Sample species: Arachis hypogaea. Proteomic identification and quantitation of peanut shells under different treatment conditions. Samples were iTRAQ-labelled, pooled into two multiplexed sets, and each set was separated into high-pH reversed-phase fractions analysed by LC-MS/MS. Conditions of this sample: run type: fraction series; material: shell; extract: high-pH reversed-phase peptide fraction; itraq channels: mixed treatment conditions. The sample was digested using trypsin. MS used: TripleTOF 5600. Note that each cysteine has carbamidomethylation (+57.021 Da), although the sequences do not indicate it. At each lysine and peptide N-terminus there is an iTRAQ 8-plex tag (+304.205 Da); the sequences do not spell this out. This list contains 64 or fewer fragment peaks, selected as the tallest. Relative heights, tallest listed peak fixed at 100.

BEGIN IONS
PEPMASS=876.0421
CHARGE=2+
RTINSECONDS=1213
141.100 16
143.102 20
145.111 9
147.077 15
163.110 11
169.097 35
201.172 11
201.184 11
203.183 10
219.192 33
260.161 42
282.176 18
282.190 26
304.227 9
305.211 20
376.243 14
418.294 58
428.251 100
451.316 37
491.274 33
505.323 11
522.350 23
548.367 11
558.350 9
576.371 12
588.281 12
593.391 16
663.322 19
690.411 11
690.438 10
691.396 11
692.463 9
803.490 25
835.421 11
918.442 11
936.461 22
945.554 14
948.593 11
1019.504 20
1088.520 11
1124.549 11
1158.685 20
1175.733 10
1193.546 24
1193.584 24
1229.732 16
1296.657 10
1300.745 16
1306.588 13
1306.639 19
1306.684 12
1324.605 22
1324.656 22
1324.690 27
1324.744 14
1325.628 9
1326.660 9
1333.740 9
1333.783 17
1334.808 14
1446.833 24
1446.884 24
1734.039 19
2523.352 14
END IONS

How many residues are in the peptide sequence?
Residues: 12.

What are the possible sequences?
ISANIAANVAAK - 99%

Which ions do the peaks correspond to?
305.211 intact tag, 418.294 b1, 451.316 y1, 505.323 b2, 522.350 y2, 548.367 a3, 558.350 b3-H2O, 576.371 b3, 593.391 y3, 690.411 b4, 692.463 y4, 803.490 b5, 945.554 b7, 948.593 y7, 1158.685 b9, 1229.732 b10, 1300.745 b11, 1333.783 y11

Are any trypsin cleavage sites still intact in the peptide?
It has none.

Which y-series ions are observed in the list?
y1, y2, y3, y4, y7 and y11.

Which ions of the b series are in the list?
b1, b2, b3, b4, b5, b7, b9, b10 and b11.

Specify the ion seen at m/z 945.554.
m/z 945.554: b7, the first 7 residues (ISANIAA), charge 1+.